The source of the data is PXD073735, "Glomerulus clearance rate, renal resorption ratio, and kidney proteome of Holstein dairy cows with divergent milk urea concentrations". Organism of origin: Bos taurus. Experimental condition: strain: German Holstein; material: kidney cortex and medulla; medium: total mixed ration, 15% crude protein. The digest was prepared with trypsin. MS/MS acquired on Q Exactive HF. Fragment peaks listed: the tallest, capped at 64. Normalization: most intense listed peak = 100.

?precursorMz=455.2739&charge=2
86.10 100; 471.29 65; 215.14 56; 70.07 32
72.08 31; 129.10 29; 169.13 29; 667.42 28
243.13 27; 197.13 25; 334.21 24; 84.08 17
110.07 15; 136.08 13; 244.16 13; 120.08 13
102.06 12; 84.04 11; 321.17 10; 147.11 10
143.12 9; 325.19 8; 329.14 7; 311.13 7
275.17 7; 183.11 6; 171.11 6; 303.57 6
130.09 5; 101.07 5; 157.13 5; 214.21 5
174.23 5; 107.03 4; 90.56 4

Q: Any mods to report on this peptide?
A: Negative.

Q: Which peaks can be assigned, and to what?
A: y1 at 147.11 | y2 at 275.17 | y4 at 471.29 | y6 at 667.42 | y6(2+) at 334.21 | b2 at 243.13 | y1-H2O at 129.10 | y1-NH3 at 130.09 | a2 at 215.14 | internal-PV-CO at 169.13 | internal-PV at 197.13 | internal-PVQ at 325.19 | imm P at 70.07 | imm V at 72.08 | imm E-H2O at 84.04 | imm K-NH3 at 84.08 | imm L/I at 86.10 | imm Q at 101.07 | imm E at 102.06

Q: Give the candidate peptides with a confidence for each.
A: {"LEPVPVQK": 0.90}

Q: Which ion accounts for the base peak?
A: The identity of the m/z 86.10 peak is imm L/I: the immonium ion of leucine or isoleucine.

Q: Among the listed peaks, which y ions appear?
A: y1, y2, y4 and y6.

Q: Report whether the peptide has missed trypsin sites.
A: No missed cleavages.

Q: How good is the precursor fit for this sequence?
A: The calculated value is m/z 455.2738, and the resulting error is +0.1 ppm.